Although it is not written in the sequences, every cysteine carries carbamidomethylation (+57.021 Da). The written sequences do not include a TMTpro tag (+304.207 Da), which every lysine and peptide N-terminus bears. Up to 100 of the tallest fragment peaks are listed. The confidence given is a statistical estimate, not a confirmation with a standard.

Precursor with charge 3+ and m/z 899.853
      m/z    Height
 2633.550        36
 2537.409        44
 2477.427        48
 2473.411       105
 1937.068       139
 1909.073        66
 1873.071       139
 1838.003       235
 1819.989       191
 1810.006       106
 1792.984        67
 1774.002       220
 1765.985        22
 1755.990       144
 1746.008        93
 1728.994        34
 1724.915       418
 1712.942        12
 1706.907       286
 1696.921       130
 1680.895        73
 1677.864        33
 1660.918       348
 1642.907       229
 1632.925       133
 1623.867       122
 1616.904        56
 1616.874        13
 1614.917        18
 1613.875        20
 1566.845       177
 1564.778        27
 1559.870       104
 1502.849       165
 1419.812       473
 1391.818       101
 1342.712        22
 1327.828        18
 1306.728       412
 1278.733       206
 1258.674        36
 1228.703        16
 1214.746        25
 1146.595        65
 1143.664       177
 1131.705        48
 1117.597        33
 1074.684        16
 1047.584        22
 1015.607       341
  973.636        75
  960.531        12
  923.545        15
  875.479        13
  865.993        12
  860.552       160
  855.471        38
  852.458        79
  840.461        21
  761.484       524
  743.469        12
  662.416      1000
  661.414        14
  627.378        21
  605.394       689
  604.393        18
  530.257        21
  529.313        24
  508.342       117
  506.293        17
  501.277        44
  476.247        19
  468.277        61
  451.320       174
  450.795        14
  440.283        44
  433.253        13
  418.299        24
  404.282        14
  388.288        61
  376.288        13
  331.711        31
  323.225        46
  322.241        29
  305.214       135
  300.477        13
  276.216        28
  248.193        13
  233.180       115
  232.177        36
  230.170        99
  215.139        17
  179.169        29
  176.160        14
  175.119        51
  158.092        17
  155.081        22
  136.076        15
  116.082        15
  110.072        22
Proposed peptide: YKDQYLM(ox)GTLVVGPGK - very strong, 99%
Modified residues: oxidation on M7 | Formula: C105[13C]21H204N22[15N]6O33S | Calculated mass: 2696.5393 Da | Source protein: Protein AMBP (LOC103065395, A0A9F2KWM5) | Position in protein: 58-73 | Taxon: Python bivittatus | Observed mass: 2696.537 Da | Order not shown by the fragments: none
Identified fragments:
imm. Y: 136.076
internal GP: 155.081
internal TL: 215.139
intact tag: 305.214
y4++: 331.711
a1: 440.283
b2++: 450.795
y1: 451.320
b1: 468.277
y2: 508.342
y3: 605.394
y4: 662.416
y5: 761.484
y6: 860.552
b11-NH3++: 960.531
y7: 973.636
b3: 1015.607
y8: 1074.684
y9: 1131.705
b4: 1143.664
y10-CH4SO: 1214.746
y10: 1278.733
b5: 1306.728
y11-CH4SO: 1327.828
y11: 1391.818
b6: 1419.812
b7-CH4SO: 1502.849
b8-CH4SO: 1559.870
b7: 1566.845
b8: 1623.867
b9-CH4SO: 1660.918
a9: 1696.921
b9-H2O: 1706.907
b9: 1724.915
b10-CH4SO: 1774.002
a10: 1810.006
b10-H2O: 1819.989
b10: 1838.003
b11-CH4SO: 1873.071
a11: 1909.073
b11: 1937.068

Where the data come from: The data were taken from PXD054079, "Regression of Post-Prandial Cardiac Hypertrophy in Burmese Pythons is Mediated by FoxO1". Species of origin: Python bivittatus. The sample: material: heart ventricle tissue; mixed: pooled feeding timepoints (TMT multiplex). The enzyme used for digestion was trypsin. Mass spectrometer used: Q Exactive HF-X. Where isotope peaks gave a fragment's charge, it was converted to its singly charged m/z.